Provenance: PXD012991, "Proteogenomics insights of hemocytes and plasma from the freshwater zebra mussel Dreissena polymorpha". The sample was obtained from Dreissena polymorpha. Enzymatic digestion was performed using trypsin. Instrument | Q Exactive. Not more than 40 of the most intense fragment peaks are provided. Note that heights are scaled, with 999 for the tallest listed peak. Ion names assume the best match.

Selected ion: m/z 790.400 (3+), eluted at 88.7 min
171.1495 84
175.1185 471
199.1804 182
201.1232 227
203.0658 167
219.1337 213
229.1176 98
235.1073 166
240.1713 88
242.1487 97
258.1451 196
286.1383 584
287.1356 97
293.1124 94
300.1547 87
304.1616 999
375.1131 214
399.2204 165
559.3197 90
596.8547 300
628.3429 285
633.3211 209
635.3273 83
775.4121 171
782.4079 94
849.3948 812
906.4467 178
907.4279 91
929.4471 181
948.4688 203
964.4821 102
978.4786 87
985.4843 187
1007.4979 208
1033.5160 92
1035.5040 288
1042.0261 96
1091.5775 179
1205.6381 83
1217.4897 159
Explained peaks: y1 at 175.1185; y6 at 628.3429; y7 at 775.4121; y8 at 906.4467; y9 at 1007.4979; b2 at 286.1383; b3 at 399.2204; b5 at 633.3211; b18++ at 948.4688; y20-H2O++ at 1033.5160; a2 at 258.1451; internal-GIA at 242.1487; internal-ANT at 287.1356; internal-IAD at 300.1547
Call: K[+42.0106]DLYANTVLSGGTTMFPGIADR (very low); alternatively [+42.0106]-KDLYANTVLSGGTTMFPGIADR (very low)
Too few site-determining ions to place the modification firmly.
Precursor neutral mass: 2368.178 Da